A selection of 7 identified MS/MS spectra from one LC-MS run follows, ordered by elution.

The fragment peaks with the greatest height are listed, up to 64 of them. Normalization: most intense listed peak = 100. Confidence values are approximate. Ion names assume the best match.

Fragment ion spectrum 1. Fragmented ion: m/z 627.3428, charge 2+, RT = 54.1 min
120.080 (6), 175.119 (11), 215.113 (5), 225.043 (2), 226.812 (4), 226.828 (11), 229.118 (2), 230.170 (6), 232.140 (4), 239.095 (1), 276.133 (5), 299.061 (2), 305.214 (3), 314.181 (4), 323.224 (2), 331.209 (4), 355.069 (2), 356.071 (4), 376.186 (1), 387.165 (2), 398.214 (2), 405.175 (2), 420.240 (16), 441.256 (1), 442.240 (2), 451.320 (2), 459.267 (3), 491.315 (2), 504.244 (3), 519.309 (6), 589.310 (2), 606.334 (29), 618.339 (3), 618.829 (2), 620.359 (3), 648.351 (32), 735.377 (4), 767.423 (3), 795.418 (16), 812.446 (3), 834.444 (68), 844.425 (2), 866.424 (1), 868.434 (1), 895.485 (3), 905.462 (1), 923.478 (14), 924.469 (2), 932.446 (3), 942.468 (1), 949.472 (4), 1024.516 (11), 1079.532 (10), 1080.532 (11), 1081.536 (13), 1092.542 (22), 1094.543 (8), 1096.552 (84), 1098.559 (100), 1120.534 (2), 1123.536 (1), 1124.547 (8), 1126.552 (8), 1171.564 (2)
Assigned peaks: 175.119 y1 | 232.140 y2 | 331.209 y3 | 459.267 y4 | 606.334 y5 | 735.377 y6 | 834.444 y7 | 420.240 b1 | 519.309 b2 | 648.351 b3 | 795.418 b4 | 923.478 b5 | 215.113 y2-NH3 | 314.181 y3-NH3 | 441.256 y4-H2O | 442.240 y4-NH3 | 589.310 y5-NH3 | 905.462 b5-H2O | 491.315 a2 | 620.359 a3 | 767.423 a4 | 895.485 a5 | 618.339 prec-H2O 2+ | 618.829 prec-NH3 2+ | 376.186 internal-VEF | 387.165 internal-EFQ-H2O | 405.175 internal-EFQ | 504.244 internal-VEFQ | 120.080 F immonium | 305.214 tag ion
ID: [TMTpro]-DVEFQVGR
Reliability: confident, 99%
Explained intensity: 43%
Backbone bonds with an ion: 7 of 7
Residues the ladder does not order: none

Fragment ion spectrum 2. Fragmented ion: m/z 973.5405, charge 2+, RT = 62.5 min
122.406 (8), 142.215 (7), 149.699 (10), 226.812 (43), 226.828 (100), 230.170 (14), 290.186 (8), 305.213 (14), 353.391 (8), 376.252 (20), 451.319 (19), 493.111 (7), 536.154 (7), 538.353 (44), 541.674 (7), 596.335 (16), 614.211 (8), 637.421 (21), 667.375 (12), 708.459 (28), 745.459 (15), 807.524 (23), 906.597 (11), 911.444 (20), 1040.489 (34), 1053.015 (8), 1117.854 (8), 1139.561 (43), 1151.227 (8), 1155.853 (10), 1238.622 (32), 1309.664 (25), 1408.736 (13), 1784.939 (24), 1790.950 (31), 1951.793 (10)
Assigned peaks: 451.319 y1 | 538.353 y2 | 637.421 y3 | 708.459 y4 | 807.524 y5 | 906.597 y6 | 376.252 b1 | 596.335 b3 | 667.375 b4 | 911.444 b6 | 1040.489 b7 | 1139.561 b8 | 1238.622 b9 | 1309.664 b10 | 1408.736 b11 | 305.213 tag ion
ID: [TMTpro]-AGYAEDEVVAVSK[TMTpro]
Reliability: confident, 99%
Explained intensity: 52%
Backbone bonds with an ion: 10 of 12
Residues the ladder does not order: G2-Y3, E5-D6

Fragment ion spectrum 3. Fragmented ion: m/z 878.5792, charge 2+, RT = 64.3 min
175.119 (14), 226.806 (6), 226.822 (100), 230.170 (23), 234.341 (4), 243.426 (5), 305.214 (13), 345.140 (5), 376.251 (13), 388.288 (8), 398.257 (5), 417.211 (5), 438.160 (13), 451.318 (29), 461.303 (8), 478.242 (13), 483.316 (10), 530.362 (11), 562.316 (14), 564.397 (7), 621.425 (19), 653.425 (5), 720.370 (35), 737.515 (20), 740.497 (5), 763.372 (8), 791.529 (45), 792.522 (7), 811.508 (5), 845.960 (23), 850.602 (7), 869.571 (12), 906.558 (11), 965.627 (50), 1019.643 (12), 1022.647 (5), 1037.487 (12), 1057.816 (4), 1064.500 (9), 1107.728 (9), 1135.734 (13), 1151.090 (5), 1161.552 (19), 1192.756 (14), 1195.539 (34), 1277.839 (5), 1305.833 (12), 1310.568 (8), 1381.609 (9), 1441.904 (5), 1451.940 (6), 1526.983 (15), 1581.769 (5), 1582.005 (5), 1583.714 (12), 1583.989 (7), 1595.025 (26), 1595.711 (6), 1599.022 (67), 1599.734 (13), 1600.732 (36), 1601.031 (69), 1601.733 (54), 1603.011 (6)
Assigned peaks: 451.318 y1 | 564.397 y2 | 621.425 y3 | 791.529 y5 | 906.558 y6 | 1019.643 y7 | 737.515 b1 | 850.602 b2 | 965.627 b3 | 1022.647 b4 | 1135.734 b5 | 1192.756 b6 | 1305.833 b7 | 653.425 b7 2+ | 1277.839 a7 | 869.571 prec-H2O 2+ | 305.214 tag ion
ID: [TMTpro]-K[TMTpro]IDGLGIK[TMTpro]
Reliability: confident, 99%
Explained intensity: 26%
Backbone bonds with an ion: 7 of 7
Residues the ladder does not order: none
Further peaks fit a co-eluting peptide: [TMTpro]-AADMTGADIEAMTR (2+), giving 175.119 y1 | 478.242 y4 | 562.316 b3 | 720.370 y6 | 1037.487 b8 | 1064.500 y10 | 1195.539 y11 | 1310.568 y12 | 1381.609 y13

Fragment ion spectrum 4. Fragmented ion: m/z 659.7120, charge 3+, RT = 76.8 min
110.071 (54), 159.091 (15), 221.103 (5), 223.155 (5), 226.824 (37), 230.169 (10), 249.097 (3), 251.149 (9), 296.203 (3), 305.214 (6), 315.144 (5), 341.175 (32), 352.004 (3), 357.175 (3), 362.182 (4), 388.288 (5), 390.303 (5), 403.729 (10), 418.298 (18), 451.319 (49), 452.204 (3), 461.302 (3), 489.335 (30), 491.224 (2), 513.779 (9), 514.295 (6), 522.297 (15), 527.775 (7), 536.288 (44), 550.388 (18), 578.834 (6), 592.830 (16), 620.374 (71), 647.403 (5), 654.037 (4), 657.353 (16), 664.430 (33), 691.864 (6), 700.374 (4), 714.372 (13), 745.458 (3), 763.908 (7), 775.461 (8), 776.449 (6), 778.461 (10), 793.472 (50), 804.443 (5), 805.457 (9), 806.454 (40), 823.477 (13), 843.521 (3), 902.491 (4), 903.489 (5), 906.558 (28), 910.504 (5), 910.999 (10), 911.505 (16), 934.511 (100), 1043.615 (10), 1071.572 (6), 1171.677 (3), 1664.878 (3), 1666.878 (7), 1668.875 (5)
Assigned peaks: 451.319 y1 | 550.388 y2 | 664.430 y3 | 793.472 y4 | 906.558 y5 | 1043.615 y6 | 1171.677 y7 | 418.298 b1 | 489.335 b2 | 620.374 b3 | 806.454 b4 | 934.511 b5 | 1071.572 b6 | 536.288 b6 2+ | 592.830 b7 2+ | 657.353 b8 2+ | 714.372 b9 2+ | 763.908 b10 2+ | 647.403 y3-NH3 | 775.461 y4-H2O | 776.449 y4-NH3 | 527.775 b6-NH3 2+ | 390.303 a1 | 778.461 a4 | 654.037 prec-NH3 3+ | 223.155 internal-HL-CO | 251.149 internal-HL | 315.144 internal-WQ | 357.175 internal-LEN | 452.204 internal-WQH | 110.071 H immonium | 159.091 W immonium | 305.214 tag ion
ID: [TMTpro]-LAMWQHLENVK[TMTpro]
Reliability: confident, 99%
Explained intensity: 74%
Backbone bonds with an ion: 10 of 10
Residues the ladder does not order: none

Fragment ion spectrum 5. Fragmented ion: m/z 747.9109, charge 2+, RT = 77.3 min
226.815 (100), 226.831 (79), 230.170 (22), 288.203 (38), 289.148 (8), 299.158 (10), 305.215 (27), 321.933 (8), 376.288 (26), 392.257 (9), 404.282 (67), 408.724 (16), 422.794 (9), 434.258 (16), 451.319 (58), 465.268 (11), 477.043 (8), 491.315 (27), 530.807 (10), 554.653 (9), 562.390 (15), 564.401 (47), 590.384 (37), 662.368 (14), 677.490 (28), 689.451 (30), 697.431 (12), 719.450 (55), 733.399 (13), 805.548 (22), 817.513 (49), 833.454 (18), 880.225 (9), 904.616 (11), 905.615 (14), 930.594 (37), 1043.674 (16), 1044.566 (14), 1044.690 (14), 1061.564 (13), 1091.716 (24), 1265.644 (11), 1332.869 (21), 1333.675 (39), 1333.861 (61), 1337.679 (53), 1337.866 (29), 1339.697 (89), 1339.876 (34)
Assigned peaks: 288.203 y2 | 833.454 y7 | 1061.564 y9 | 434.258 b1 | 662.368 b3 | 733.399 b4 | 305.215 tag ion
ID: [TMTpro]-EVEATLMELR
Reliability: fairly confident, 90%
Explained intensity: 10%
Backbone bonds with an ion: 4 of 9
Residues the ladder does not order: V2-E3, T5-E8, L9-R10
Further peaks fit a co-eluting peptide: [TMTpro]-VSVVQIIK[TMTpro] (2+), giving 451.319 y1 | 491.315 b2 | 564.401 y2 | 590.384 b3 | 677.490 y3 | 689.451 b4 | 805.548 y4 | 817.513 b5 | 904.616 y5 | 930.594 b6 | 1043.674 b7

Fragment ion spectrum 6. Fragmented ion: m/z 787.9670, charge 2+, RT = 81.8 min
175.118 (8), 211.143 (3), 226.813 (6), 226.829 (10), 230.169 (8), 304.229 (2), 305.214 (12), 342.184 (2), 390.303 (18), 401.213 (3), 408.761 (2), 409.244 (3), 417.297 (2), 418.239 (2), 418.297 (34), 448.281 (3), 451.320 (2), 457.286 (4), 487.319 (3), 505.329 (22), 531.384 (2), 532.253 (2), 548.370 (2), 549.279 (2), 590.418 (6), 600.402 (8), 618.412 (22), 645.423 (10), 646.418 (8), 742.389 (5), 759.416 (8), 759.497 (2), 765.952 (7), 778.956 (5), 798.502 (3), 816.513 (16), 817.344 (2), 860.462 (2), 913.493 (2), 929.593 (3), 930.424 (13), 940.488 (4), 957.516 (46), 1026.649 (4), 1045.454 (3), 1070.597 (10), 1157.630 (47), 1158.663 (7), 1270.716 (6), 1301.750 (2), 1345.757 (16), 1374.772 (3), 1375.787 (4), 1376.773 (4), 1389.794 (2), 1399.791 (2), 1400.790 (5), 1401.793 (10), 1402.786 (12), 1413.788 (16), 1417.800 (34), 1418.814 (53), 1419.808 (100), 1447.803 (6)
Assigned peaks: 175.118 y1 | 418.239 y4 | 549.279 y5 | 759.416 y7 | 860.462 y8 | 957.516 y9 | 1070.597 y10 | 1157.630 y11 | 418.297 b1 | 505.329 b2 | 618.412 b3 | 816.513 b5 | 1026.649 b7 | 1301.750 b10 | 401.213 y4-NH3 | 532.253 y5-NH3 | 742.389 y7-NH3 | 940.488 y9-NH3 | 487.319 b2-H2O | 600.402 b3-H2O | 798.502 b5-H2O | 390.303 a1 | 590.418 a3 | 778.956 prec-H2O 2+ | 211.143 internal-LP | 342.184 internal-PIM | 409.244 internal-LPTP | 305.214 tag ion
ID: [TMTpro]-ISLPTPIMSGVR
Reliability: confident, 99%
Explained intensity: 45%
Backbone bonds with an ion: 9 of 11
Residues the ladder does not order: P6-I7, S9-G10

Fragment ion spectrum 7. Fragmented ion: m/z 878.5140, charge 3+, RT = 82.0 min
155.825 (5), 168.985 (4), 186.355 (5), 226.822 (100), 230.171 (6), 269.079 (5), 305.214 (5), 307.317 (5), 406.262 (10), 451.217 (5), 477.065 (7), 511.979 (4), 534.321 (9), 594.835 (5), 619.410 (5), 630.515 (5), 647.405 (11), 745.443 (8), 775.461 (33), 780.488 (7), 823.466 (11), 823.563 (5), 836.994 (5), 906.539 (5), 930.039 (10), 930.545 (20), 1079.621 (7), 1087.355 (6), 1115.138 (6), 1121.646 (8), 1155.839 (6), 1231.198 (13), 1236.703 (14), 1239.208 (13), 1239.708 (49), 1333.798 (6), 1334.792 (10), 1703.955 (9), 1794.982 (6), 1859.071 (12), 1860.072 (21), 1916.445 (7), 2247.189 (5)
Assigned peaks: 823.466 y5 | 1121.646 y8 | 1333.798 y10 | 780.488 y12 2+ | 1859.071 y15 | 930.039 y15 2+ | 406.262 b1 | 534.321 b3 | 647.405 b4 | 775.461 b5 | 619.410 a4 | 305.214 tag ion | 930.545 y15 2+ iso1 | 1334.792 y10 iso1 | 1860.072 y15 iso1
ID: [TMTpro]-TAGLQPSDLIIVAARPSMGK[TMTpro]
Reliability: fairly confident, 90%
Explained intensity: 36%
Backbone bonds with an ion: 8 of 19
Residues the ladder does not order: A2-G3, P6-D8, I11-V12, A13-R15, P16-K20

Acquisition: enzyme=trypsin. The instrument in this experiment was Orbitrap Fusion Lumos.